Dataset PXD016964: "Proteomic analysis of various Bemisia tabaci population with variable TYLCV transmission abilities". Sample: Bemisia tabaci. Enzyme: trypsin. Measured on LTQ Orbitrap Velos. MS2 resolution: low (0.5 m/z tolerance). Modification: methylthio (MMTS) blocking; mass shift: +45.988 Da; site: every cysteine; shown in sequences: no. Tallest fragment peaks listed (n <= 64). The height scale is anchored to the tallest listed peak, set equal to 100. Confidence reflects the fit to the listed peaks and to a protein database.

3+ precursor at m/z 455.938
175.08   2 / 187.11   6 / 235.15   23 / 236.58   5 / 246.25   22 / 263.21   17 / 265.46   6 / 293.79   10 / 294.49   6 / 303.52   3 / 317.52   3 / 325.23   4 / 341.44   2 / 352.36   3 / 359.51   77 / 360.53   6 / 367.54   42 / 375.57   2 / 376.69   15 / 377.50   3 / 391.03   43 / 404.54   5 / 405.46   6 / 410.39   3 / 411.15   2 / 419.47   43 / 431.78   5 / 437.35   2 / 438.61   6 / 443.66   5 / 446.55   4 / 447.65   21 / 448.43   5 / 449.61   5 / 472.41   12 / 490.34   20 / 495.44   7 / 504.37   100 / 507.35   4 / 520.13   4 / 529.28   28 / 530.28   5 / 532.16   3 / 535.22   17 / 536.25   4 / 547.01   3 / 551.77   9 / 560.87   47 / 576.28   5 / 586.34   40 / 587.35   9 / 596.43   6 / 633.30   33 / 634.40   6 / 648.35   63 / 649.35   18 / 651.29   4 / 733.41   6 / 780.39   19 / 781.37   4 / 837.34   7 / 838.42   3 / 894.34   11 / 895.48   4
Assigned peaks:
y(1) 175.08
a(2) 187.11
y(2) 246.25
y(6)++ 293.79
b(3) 352.36
y(3) 359.51
y(3) 13C 360.53
y(7)++ 367.54
b(7)++ 391.03
b(8)++ 419.47
b(9)++ 447.65
y(4) 472.41
b(10)++ 504.37
b(5) 520.13
y(5) 529.28
y(5) 13C 530.28
b(11)-H2O++ 551.77
b(11)++ 560.87
y(11)++ 576.28
y(6) 586.34
y(6) 13C 587.35
b(12)++ 596.43
b(6) or y(12)++ 633.30
y(7) 733.41
b(7) 780.39
b(7) 13C 781.37
b(8) 837.34
b(8) 13C 838.42
b(9) 894.34
b(9) 13C 895.48
First choice: TLHPAIFGGILAR
Probability correct: 99%
Mods: none | Formula: C64H104N18O15 | Backbone bonds with an ion: 10 of 12 | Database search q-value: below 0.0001 | Taxon: Bemisia tabaci | Observed mass: 1364.792 Da | Order not shown by the fragments: T1-L2, P4-A5